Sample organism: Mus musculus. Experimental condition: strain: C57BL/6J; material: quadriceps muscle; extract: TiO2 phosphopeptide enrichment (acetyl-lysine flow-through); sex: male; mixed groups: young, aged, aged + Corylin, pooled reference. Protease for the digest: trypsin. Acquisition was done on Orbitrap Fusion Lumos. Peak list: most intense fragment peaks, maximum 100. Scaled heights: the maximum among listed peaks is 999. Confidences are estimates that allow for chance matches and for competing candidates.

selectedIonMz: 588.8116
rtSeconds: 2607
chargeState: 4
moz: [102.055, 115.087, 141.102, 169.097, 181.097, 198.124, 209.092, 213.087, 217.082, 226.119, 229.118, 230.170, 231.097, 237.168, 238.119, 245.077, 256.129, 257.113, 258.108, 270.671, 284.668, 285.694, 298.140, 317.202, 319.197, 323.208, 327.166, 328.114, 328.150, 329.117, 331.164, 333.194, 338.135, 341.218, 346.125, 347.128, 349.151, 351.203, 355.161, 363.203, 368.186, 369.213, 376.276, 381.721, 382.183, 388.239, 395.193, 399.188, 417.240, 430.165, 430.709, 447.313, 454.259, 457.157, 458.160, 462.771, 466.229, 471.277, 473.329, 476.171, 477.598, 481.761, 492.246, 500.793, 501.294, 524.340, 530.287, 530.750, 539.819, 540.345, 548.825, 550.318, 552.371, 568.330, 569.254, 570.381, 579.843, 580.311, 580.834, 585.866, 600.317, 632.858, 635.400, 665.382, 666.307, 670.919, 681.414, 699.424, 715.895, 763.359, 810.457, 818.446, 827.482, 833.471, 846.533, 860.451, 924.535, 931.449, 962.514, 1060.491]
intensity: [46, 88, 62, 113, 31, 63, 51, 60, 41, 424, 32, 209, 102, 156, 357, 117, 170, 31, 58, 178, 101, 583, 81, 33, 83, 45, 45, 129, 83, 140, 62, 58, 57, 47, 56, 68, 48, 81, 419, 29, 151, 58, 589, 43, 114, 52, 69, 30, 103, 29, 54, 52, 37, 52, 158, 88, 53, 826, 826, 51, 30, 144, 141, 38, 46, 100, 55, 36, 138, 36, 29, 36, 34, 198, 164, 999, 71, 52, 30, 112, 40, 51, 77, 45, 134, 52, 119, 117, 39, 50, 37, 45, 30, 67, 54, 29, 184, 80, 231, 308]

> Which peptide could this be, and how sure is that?
[TMT6plex]-SAT[Phospho]PPPAEPASLPQEPPK[TMT6plex] (99%)

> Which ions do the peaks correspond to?
376.276  y1+
473.329  y2+
237.168  y2++
570.381  y3+
285.694  y3++
699.424  y4+
827.482  y5+
924.535  y6+
462.771  y6++
317.202  b1+
388.239  b2+
569.254  b3+
666.307  b4+
763.359  b5+
931.449  b7+
1060.491  b8+
552.371  y3-H2O+
681.414  y4-H2O+
810.457  y5-NH3+
454.259  y6-NH3++
471.277  b3-H3PO4+
568.330  b4-H3PO4+
665.382  b5-H3PO4+
833.471  b7-H3PO4+
962.514  b8-H3PO4+
141.102  int. PA-CO
169.097  int. PA
198.124  int. PQ-CO
226.119  int. PQ
238.119  int. PAS-H2O
256.129  int. PAS
258.108  int. QE
298.140  int. PAE
355.161  int. PQE
363.203  int. PPPA
369.213  int. PASL
395.193  int. PPAE
466.229  int. PAEPA
492.246  int. PPPAE
102.055  immonium E
230.170  intact tag

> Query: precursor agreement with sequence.
The m/z calculates to 588.8118, so the error is -0.3 ppm.

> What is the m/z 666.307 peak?
m/z 666.307 is identified as b4+, representing the first 4 residues (SATP), charge 1+.

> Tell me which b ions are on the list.
b1, b2, b3, b4, b5, b7 and b8.